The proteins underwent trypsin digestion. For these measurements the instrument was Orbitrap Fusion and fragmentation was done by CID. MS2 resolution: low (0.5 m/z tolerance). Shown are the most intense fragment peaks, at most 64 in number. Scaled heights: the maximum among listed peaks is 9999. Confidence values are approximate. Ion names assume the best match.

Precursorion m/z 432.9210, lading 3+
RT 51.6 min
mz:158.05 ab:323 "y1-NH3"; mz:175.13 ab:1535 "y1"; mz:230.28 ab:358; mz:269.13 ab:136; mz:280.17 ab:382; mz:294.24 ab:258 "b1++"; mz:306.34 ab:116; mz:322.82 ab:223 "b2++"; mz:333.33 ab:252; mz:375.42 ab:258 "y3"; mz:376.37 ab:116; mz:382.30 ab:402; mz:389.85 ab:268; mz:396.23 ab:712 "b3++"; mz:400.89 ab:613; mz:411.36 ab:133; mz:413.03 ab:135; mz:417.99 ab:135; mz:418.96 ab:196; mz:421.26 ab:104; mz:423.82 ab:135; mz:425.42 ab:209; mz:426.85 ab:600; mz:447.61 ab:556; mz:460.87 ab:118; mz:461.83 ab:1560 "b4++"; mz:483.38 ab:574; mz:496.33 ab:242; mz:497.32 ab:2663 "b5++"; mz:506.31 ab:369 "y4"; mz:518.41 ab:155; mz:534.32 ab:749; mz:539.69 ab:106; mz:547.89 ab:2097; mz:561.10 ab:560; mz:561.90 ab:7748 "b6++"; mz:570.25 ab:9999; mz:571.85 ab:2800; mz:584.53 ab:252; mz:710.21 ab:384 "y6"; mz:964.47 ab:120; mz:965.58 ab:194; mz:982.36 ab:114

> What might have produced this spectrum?
[+229.1629]-K[+229.1629]GFMAER, confident, 99%

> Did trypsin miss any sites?
Yes, 1; the enzyme did not cut after K1.